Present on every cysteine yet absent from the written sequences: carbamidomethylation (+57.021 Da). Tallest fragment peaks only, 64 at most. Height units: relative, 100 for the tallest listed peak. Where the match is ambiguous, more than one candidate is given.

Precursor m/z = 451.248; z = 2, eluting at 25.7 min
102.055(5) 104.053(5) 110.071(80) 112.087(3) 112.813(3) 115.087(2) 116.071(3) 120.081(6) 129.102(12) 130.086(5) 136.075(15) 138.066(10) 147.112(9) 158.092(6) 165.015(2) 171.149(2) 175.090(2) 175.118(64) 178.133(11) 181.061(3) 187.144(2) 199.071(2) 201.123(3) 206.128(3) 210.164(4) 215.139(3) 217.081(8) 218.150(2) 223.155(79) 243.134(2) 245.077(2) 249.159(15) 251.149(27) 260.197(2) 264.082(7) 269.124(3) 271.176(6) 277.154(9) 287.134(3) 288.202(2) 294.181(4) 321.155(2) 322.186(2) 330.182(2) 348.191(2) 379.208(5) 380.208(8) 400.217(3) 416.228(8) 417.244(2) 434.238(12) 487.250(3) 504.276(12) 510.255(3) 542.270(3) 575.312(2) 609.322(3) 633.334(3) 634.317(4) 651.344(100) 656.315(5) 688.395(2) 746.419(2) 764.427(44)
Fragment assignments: 175.118 y_1 +R | 417.244 y_3 +LE | 504.276 y_4 +S | 651.344 y_5 +F | 764.427 y_6 +I | 251.149 b_2 +HI | 158.092 y_1-NH3 | 287.134 y_2-NH3 | 400.217 y_3-NH3 | 487.250 y_4-NH3 | 633.334 y_5-H2O | 634.317 y_5-NH3 | 746.419 y_6-H2O | 380.208 b_3-H2O | 223.155 a_2 | 201.123 internal SL | 215.139 internal LE-CO | 243.134 internal LE | 330.182 internal IFS-H2O | 348.191 internal IFS | 102.055 imm E | 110.071 imm H | 112.087 imm R-NH3 | 120.081 imm F
Proposed sequence: HIFSLER
Probability: 0.99
Modified residues: none
Formula: C41H64N12O11
Share of listed intensity explained: 70%
Protein: EGF and laminin G domain-containing protein-like (LOC116295432, A0A6P8HRT5)
Position in protein: 948-954
Residues the ladder does not order: L5-E6

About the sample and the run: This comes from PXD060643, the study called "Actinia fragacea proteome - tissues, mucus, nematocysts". The biological source of the sample is Actinia fragacea. Conditions of this sample: extract: SDT buffer protein extract, trypsin digest. Proteolysis was carried out with trypsin. The fragmentation method was HCD, and the measurements were made on Q Exactive HF.